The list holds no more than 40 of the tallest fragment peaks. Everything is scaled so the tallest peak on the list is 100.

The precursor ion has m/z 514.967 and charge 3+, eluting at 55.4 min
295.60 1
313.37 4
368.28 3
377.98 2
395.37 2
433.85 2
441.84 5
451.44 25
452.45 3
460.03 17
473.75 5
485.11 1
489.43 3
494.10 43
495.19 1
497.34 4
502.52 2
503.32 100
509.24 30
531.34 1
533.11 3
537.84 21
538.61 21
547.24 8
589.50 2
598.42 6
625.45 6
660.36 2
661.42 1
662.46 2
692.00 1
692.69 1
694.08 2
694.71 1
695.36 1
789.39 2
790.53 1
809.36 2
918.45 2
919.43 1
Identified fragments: y_1+ at 451.44; y_3+ at 625.45; y_3++ at 313.37; y_4++ at 377.98; b_3+ at 660.36; b_4+ at 789.39; b_4++ at 395.37; b_5++ at 460.03; b_7++ at 547.24; b_6-H2O++ at 494.10; b_7-H2O++ at 537.84; b_6++ or a_2+ at 503.32; y_2+ or b_7-NH3++ at 538.61; precursor-H2O+++ at 509.24; y_1+ M+1 at 452.45; b_3+ M+1 at 661.42
Possible sequences:
1. (+304.21)-LLEEESSK(+304.21)	98%
Calculated mass: 1541.8798 Da | Bonds covered: 4 of 7 | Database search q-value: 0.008 | Protein match: Switch-associated protein 70 (SWAP70, Q9UH65) | Residues: 453-460

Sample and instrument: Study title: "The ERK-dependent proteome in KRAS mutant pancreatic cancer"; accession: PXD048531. The biological material was derived from Homo sapiens. Sample details: material: cultured cells; health: pancreatic ductal adenocarcinoma (KRAS mutant); extract: total peptides (global proteome); multiplexed conditions: SCH772984 1 uM vs vehicle (DMSO), 1 h and 24 h; fraction: 15. Digest: trypsin. The mass spectrometer used was Orbitrap Fusion Lumos, with CID as the fragmentation method. Fragment masses are of low resolution, good to about 0.5 m/z.